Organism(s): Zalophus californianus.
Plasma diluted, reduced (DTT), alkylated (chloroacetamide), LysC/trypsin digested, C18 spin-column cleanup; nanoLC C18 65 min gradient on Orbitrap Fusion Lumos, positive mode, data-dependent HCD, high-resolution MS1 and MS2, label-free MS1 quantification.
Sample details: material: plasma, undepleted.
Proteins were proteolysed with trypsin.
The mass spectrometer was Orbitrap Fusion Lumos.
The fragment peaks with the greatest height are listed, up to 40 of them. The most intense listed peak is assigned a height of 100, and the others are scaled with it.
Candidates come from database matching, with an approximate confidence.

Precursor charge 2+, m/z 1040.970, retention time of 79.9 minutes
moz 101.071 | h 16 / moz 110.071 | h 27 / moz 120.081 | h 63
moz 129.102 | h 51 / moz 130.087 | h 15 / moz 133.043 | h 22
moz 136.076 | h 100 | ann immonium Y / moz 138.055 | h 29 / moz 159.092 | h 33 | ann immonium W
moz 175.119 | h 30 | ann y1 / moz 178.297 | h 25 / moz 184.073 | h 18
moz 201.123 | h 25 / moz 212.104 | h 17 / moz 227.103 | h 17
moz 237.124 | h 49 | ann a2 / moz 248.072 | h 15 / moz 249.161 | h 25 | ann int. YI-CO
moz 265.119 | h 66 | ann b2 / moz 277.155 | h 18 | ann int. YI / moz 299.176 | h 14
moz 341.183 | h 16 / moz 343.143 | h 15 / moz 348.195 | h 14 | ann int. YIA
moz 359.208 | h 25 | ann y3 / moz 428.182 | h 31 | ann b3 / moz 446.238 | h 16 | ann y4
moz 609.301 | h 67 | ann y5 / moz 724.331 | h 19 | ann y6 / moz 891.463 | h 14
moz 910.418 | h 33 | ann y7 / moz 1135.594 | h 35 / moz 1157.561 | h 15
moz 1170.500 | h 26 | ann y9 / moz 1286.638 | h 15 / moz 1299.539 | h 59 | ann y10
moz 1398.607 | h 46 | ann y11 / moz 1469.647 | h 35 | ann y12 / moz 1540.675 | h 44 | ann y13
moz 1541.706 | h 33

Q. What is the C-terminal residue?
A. R (arginine).

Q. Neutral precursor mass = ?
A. 2079.925 Da, the result of (m/z minus 1.00728) times 2.

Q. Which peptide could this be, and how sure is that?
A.
#1 TYYIAAVEMEWDYSPSR, 99%

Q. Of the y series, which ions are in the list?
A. y1, y3, y4, y5, y6, y7, y9, y10, y11, y12 and y13.